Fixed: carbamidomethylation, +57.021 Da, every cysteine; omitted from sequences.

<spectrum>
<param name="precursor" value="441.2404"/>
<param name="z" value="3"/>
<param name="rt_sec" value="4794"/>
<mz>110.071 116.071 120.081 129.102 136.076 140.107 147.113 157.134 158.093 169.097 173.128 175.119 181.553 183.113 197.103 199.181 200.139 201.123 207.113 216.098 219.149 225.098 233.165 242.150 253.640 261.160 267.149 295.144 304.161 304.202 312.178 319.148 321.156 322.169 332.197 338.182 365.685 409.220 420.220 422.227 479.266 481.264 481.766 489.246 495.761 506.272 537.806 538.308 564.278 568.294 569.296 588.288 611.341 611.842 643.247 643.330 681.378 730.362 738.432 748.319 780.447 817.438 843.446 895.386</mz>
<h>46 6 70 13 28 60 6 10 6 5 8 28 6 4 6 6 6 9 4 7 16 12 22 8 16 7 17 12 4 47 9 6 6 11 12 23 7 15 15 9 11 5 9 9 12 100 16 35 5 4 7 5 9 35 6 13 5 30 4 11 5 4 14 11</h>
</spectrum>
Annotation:
y1 175.119
y2 338.182
y3 409.220
y4 506.272
y4++ 253.640
y5 643.330
y5++ 322.169
y6 730.362
y6++ 365.685
y7 843.446
y7++ 422.227
y8++ 495.761
y9++ 569.296
b2 332.197
b3 479.266
y1-NH3 158.093
y2-NH3 321.156
y4-NH3 489.246
a1 157.134
a2 304.202
internal PA 169.097
internal LS-CO 173.128
internal LS-H2O 183.113
internal SH-CO 197.103
internal LS 201.123
internal SH 225.098
internal FL-CO 233.165
internal FL 261.160
internal FF-CO 267.149
internal FF 295.144
imm H 110.071
imm F 120.081
imm Y 136.076
What it could be: {"K[+56.0262]FFLSHPAYR": "85%"}
Modifications: propionylation on K1 | Molecular formula: C65H92N16O14 | Monoisotopic mass: 1320.6979 Da | Share of listed intensity explained: 65% | Bond coverage: 9 of 9 | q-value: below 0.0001 | Precursor neutral mass: 1320.699 Da | Residues the ladder does not order: none

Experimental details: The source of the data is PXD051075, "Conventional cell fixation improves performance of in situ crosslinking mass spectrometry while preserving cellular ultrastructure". The study's record names Escherichia coli and Homo sapiens. Experimental condition: strain: A549; material: cells; treatment: 4% formaldehyde fixation; dose: 1 mM labeling reagent; time: 30 min labeling; medium: Ham's F-12K with 10% FBS. The proteins had been digested by trypsin. Spectra were acquired by HCD fragmentation; the instrument was Orbitrap Eclipse.